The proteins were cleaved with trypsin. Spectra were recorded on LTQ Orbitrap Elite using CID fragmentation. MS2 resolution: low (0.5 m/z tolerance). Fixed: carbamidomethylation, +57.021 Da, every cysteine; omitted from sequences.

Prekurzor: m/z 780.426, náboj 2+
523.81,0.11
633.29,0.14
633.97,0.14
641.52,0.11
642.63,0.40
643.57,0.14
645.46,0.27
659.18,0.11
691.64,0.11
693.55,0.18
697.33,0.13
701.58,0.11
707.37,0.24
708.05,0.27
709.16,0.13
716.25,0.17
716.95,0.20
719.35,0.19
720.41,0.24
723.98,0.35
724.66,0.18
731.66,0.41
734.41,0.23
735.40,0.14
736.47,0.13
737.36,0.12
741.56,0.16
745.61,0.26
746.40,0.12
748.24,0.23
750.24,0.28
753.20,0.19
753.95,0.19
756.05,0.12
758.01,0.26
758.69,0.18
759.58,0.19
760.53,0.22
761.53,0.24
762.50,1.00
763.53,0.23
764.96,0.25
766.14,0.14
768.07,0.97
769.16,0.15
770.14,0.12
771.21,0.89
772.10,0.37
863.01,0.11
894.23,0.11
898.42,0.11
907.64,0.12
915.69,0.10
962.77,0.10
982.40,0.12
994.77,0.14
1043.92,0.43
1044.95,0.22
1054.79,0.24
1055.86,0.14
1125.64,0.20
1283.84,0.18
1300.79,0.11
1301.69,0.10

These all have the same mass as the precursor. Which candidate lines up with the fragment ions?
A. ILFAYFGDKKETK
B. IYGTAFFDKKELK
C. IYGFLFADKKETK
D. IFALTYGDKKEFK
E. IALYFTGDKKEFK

Final answer: B, IYGTAFFDKKELK. Matching b and y ions: 5 for A, 12 for B, 8 for C, 5 for D and 5 for E.

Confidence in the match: high, 99%
Annotated peaks: y11^2+ = 642.63 | y5 = 645.46 | y12^2+ = 723.98 | y6 = 760.53 | precursor-18^2+ = 771.21 | y7 = 907.64 | y8 = 1054.79 | y8 isotope = 1055.86 | y9 = 1125.64 | y11 = 1283.84 | b11 = 1300.79 | b11 isotope = 1301.69